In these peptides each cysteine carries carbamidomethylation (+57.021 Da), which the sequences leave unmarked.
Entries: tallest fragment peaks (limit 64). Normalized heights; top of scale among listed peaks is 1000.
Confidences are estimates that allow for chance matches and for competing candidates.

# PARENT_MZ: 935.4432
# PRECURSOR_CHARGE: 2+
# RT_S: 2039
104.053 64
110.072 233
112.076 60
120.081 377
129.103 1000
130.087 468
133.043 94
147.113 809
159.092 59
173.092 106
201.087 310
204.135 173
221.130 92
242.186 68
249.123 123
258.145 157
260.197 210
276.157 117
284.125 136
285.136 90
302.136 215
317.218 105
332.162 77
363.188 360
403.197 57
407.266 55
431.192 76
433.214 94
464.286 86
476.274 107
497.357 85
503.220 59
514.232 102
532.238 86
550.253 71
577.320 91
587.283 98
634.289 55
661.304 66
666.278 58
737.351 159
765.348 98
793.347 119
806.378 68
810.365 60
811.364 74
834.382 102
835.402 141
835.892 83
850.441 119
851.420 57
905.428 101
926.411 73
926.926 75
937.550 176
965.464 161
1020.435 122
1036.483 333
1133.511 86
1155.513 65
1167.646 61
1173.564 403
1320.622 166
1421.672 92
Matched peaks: 147.113 y1 +K; 276.157 y2 +E; 363.188 y3 +S; 476.274 y4 +L; 577.320 y5 +T; 737.351 y6 +C; 850.441 y7 +I; 965.464 y8 +D; 1173.564 y10 +HA; 587.283 y10++; 1320.622 y11 +F; 1421.672 y12 +T; 835.402 y14++ +TF; 201.087 b2 +AE; 302.136 b3 +T; 550.253 b5 +FT; 834.382 b7 +FH; 905.428 b8 +A; 1020.435 b9 +D; 129.103 y1-H2O; 130.087 y1-NH3; 258.145 y2-H2O; 284.125 b3-H2O; 431.192 b4-H2O; 532.238 b5-H2O; 173.092 a2; 926.926 p-NH3++; 221.130 int. TF-CO; 249.123 int. TF; 285.136 int. FH; 110.072 imm. H; 120.081 imm. F; 133.043 imm. C(cam)
Peptide: AETFTFHADICTLSEK
Est. probability: 90%
PTMs: only the fixed ones; Calculated monoisotopic mass: 1868.8615 Da; Explained intensity: 70%; Cleavages seen: 14 of 15; Protein's organism: Homo sapiens; Observed mass: 1868.872 Da; Residues the ladder does not order: A1-E2

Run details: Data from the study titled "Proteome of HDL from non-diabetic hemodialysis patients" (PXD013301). Organism(s): Homo sapiens. Conditions of this sample: material: HDL from plasma; clinical group: hemodialysis, non-diabetic. For digestion, trypsin was used. Data acquired on Q Exactive.